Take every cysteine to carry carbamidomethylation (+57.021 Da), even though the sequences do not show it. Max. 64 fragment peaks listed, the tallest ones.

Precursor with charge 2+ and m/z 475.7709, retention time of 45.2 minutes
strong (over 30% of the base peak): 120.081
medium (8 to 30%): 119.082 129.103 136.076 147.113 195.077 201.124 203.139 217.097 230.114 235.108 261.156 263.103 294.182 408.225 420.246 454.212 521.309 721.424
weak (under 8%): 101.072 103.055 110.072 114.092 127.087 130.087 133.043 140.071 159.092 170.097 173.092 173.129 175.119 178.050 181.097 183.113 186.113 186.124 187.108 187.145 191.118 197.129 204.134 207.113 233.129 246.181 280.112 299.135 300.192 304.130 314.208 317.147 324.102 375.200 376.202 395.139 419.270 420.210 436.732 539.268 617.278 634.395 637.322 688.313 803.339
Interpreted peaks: 147.113 is y1+ +K | 204.134 is y2+ +G | 261.156 is y3+ +G | 408.225 is y4+ +F | 521.309 is y5+ +L | 634.395 is y6+ +I | 721.424 is y7+ +S | 230.114 is b2+ +TQ | 317.147 is b3+ +S | 129.103 is y1-H2O+ | 130.087 is y1-NH3+ | 186.124 is y2-H2O+ | 187.108 is y2-NH3+ | 299.135 is b3-H2O+ | 173.129 is int SI-CO | 183.113 is int SI-H2O | 201.124 is int SI | 314.208 is int SIL | 101.072 is imm Q | 120.081 is imm F
Candidates:
#1 TQSILFGGK | 0.99
Mods: none; Monoisotopic mass: 949.5233 Da; Share of listed intensity explained: 52%; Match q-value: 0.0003; Taxon: Equus caballus; Neutral mass: 949.527 Da; Termini: one end was not made by the enzyme; Stretches of unproven order: T1-Q2

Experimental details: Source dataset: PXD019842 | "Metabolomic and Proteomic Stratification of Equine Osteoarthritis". Sample species: Equus caballus. Digestion was done with trypsin. What were the spectra measured on? Q Exactive.